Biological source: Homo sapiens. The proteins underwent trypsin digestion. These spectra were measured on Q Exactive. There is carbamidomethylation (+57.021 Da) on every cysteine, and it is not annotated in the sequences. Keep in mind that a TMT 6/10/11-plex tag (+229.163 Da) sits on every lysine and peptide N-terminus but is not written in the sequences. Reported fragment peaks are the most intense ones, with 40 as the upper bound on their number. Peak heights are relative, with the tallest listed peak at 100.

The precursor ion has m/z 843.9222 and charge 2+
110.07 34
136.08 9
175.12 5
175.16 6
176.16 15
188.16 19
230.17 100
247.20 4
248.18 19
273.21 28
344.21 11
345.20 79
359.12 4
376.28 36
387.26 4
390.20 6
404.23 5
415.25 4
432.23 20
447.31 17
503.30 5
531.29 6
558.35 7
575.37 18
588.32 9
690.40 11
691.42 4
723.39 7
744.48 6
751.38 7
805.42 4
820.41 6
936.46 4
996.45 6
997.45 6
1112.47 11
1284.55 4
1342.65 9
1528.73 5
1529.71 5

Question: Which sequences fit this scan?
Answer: N[Deamidated]SVGYMDDQAK (prob. 0.99)

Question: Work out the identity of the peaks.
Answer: {"whole tag": 230.17, "b1": 345.20, "y1": 376.28, "b2": 432.23, "y3": 575.37, "y2": 447.31, "y4": 690.40, "b8": 1112.47, "y10": 1342.65, "b4": 588.32, "imm(Y)": 136.08, "a5": 723.39, "b5": 751.38, "y3-17": 558.35, "b7": 997.45, "b3": 531.29, "a2": 404.23, "a3": 503.30, "y5": 805.42, "y6": 936.46, "internal DDQ": 359.12}

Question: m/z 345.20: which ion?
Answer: The peak at m/z 345.20 is the ion b1, which here means the first residue (N), charge 1+.

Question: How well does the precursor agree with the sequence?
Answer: The calculated m/z equals 843.9241; accordingly, the error equals -2.2 ppm.

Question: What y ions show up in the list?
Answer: y1, y2, y3, y4, y5, y6 and y10.